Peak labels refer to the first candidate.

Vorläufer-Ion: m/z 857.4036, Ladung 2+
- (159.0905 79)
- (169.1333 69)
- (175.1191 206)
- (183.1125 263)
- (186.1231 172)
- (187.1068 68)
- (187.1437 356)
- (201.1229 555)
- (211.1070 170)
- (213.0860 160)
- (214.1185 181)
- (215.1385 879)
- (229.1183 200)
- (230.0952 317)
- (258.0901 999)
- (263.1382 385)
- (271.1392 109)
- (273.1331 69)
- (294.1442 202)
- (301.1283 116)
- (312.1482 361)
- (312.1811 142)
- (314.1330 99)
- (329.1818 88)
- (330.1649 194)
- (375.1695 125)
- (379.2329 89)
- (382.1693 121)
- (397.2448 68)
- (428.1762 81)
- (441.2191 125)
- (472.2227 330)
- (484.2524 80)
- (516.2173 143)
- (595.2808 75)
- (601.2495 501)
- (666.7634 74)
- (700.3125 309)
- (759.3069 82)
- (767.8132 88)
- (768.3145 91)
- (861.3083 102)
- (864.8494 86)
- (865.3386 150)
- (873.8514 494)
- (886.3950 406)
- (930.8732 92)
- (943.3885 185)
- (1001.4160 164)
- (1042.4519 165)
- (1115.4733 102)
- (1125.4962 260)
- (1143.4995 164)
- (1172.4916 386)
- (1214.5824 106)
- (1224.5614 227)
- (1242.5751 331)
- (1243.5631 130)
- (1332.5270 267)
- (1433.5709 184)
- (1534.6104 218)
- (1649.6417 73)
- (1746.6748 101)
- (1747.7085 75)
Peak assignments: y2 (215.1385) | y3 (375.1695) | y4 (472.2227) | b2 (301.1283) | b4 (516.2173) | b6 (700.3125) | b8 (943.3885) | b9 (1042.4519) | b10 (1143.4995) | b11 (1242.5751) | b10-18 (1125.4962) | b11-18 (1224.5614) | a2 (273.1331) | a11 (1214.5824) | internal-VTVP (397.2448) | internal-PSQD (428.1762)
Proposed peptide: HYTNPSQDVTVPC(+57.02)PV
Reliability: 90%
Theoretical neutral mass: 1712.7828 Da | Error: +5.7 ppm | Bonds covered: 9 of 14 | Protein: Immunoglobulin heavy constant alpha 1 (IGHA1, P01876) | Residues: 89-103 | Organism: Homo sapiens | Precursor neutral mass: 1712.793 Da | Peptide ends: one end was not made by the enzyme | Residues whose order the peaks leave open: H1-Y2, T3-N4, P5-S6, Q7-D8, P14-V15

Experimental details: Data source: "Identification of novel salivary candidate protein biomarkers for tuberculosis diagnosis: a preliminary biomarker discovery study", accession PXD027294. organism=Homo sapiens. Salivary proteins methanol/chloroform precipitated, FASP trypsin digestion, C18 desalting; nanoLC C18 (60 min 6-40% acetonitrile gradient) on Q Exactive Orbitrap, top-10 data-dependent acquisition, positive mode. Sample details: material: saliva. Peptides were generated by digestion with trypsin. Peptides were fragmented with HCD and the spectra were recorded on Q Exactive.